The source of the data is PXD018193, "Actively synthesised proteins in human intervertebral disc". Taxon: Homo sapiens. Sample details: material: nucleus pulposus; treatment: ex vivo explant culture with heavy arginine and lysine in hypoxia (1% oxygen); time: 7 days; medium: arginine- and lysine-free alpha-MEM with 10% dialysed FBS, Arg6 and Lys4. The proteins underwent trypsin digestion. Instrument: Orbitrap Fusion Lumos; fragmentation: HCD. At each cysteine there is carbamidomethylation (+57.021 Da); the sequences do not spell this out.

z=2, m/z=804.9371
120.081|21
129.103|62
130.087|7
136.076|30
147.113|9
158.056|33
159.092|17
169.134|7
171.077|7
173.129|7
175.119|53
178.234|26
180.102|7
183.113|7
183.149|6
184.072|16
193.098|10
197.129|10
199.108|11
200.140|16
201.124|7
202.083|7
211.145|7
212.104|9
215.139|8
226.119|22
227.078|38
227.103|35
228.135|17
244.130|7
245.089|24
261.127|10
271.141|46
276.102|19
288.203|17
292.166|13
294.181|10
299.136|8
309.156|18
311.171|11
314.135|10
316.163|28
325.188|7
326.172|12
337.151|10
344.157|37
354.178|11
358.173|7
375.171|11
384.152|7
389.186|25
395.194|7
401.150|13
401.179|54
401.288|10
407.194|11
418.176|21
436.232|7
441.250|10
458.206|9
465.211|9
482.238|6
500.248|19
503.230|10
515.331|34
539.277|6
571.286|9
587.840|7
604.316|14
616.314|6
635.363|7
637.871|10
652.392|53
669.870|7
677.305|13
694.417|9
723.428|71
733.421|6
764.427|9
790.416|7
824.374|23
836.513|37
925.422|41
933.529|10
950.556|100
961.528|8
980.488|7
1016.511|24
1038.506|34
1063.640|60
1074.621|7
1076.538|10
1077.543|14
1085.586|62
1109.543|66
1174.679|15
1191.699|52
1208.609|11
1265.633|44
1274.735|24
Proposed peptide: [Carbamyl]-NLM[Oxidation]QLNLAHNILR (highly likely, 85%)
PTMs: carbamylation on the N-terminus and oxidation on M3; Explained intensity: 38%; Bonds covered: 12 of 12; Protein: Prolargin (PRELP, P51888); Residues: 222-234; Protein's organism: Homo sapiens; Measured neutral mass: 1607.860 Da
Ions assigned: 950.556 [y8] | 723.428 [y6] | 1063.640 [y9] | 175.119 [y1] | 652.392 [y5] | 1191.699 [y10] | 271.141 [b2] | 836.513 [y7] | 515.331 [y4] | 158.056 [b1] | 389.186 [int(LM[Oxidation]Q)] | 1274.735 [y11-CH4SO] | 418.176 [b3] | 288.203 [y2] | 1174.679 [y10-NH3] | 401.150 [b3-NH3] | 354.178 [b3-CH4SO] | 637.871 [y11-CH4SO++] | 933.529 [y8-NH3] | 503.230 [int(M[Oxidation]QLN)] | 401.288 [y3] | 1076.538 [b9-H2O] | 436.232 [int(NLAH)] | 635.363 [y5-NH3] | 587.840 [y10-NH3++] | 669.870 [y11++] | 482.238 [b4-CH4SO]